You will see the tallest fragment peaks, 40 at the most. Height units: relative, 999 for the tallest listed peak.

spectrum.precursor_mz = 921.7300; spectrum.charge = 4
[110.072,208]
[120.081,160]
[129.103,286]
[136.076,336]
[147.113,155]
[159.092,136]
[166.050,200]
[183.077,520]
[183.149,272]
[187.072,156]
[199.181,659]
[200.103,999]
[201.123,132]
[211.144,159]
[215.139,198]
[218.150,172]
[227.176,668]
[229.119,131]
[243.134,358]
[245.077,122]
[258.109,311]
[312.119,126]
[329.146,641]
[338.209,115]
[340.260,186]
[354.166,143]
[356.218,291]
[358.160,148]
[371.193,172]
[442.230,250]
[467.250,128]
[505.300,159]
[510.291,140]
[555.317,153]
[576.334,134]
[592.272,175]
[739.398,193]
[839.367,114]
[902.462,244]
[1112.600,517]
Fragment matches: 147.113 y1 +K; 218.150 y2 +A; 505.300 y5 +SSL; 576.334 y6 +A; 739.398 y7 +Y; 902.462 y8 +Y; 1112.600 y10 +PI; 200.103 b2 +AQ; 329.146 b3 +E; 442.230 b4 +L; 555.317 b5 +L; 129.103 y1-18; 201.123 y2-17; 183.077 b2-17; 312.119 b3-17; 183.149 internal-IP-28; 199.181 internal-LL-28; 211.144 internal-IP; 215.139 internal-EL-28; 227.176 internal-LL; 229.119 internal-LD; 243.134 internal-EL; 245.077 internal-DE; 258.109 internal-QE; 338.209 internal-ELL-18; 340.260 internal-LLL; 356.218 internal-ELL; 358.160 internal-LDE; 371.193 internal-QEL; 592.272 internal-PELHD; 110.072 imm H; 136.076 imm Y; 159.092 imm W
Sequence: AQELLLILDEYWQNHPELHDIPIYYASSLAK with an M+1 precursor - very likely
Chemical formula: C172H256N40O50 | Monoisotopic mass: 3681.8719 Da | Organism: Homo sapiens

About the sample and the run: Species sampled: Homo sapiens. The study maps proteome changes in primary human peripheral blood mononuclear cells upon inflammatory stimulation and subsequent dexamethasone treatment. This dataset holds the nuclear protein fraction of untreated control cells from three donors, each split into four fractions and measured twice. Conditions of this sample: material: peripheral blood mononuclear cells; treatment: untreated control; extract: nuclear proteins; method: Q Exactive LC-MS/MS. Protease used: trypsin. The spectra were recorded with HCD fragmentation.